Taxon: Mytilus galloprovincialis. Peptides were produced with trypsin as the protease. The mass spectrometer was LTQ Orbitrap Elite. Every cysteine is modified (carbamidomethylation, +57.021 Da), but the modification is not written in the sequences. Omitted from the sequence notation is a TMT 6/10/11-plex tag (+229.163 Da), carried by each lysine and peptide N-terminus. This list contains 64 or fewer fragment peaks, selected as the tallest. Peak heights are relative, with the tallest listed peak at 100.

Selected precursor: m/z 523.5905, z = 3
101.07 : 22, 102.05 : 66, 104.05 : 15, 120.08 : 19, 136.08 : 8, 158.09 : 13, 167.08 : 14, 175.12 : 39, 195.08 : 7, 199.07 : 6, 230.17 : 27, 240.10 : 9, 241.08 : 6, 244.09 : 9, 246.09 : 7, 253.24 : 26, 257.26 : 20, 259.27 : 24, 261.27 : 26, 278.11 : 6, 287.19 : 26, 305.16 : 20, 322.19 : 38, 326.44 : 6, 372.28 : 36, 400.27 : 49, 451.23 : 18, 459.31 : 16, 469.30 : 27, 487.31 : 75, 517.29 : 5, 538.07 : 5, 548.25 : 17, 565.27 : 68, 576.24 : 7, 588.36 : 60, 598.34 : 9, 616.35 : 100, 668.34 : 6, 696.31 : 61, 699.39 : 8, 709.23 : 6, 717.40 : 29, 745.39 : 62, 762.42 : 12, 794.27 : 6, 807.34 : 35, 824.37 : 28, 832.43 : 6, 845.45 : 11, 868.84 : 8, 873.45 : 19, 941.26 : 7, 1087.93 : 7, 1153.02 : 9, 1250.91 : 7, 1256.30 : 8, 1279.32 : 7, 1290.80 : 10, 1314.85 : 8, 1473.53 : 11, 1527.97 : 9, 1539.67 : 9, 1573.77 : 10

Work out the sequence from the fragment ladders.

The precursor, m/z 523.5905 with charge state 3+, has neutral mass 1567.750 Da.

Reading from the C-terminal end, the y series starts at water plus a proton (19.018):
y1 175.12: +156.10 = R
y2 322.19: +147.07 = F
y3 451.23: +129.04 = E
y4 565.27: +114.04 = N
y5 696.31: +131.04 = M
y6 824.37: +128.06 = Q
From the last y ion to the whole peptide (MH+): 744.39 = a gap that this step does not resolve

Reading the b ions from the N-terminus, with a proton (1.007) as the start:
b1 287.19: +286.18 = G with the terminal +229.16
b2 400.27: +113.08 = L/I
b3 487.31: +87.04 = S
b4 616.35: +129.04 = E
b5 745.39: +129.04 = E
b6 873.45: +128.06 = Q

With a calculated mass of 1567.750 Da, GISEEQMNEFR is the matched peptide. Telling L from I takes more than these masses.

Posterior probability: 0.99
Fragment annotation:
| m/z | ion |
|---|---|
| 175.12 | y1 +R |
| 322.19 | y2 +F |
| 451.23 | y3 +E |
| 565.27 | y4 +N |
| 696.31 | y5 +M |
| 824.37 | y6 +Q |
| 287.19 | b1 +G |
| 400.27 | b2 +I |
| 487.31 | b3 +S |
| 616.35 | b4 +E |
| 745.39 | b5 +E |
| 873.45 | b6 +Q |
| 158.09 | y1-NH3 |
| 305.16 | y2-NH3 |
| 548.25 | y4-NH3 |
| 807.34 | y6-NH3 |
| 576.24 | y9-H2O^2 |
| 469.30 | b3-H2O |
| 598.34 | b4-H2O |
| 372.28 | a2 |
| 459.31 | a3 |
| 588.36 | a4 |
| 717.40 | a5 |
| 845.45 | a6 |
| 244.09 | NE internal |
| 246.09 | MN internal |
| 101.07 | immonium Q |
| 102.05 | immonium E |
| 104.05 | immonium M |
| 120.08 | immonium F |
| 230.17 | whole tag |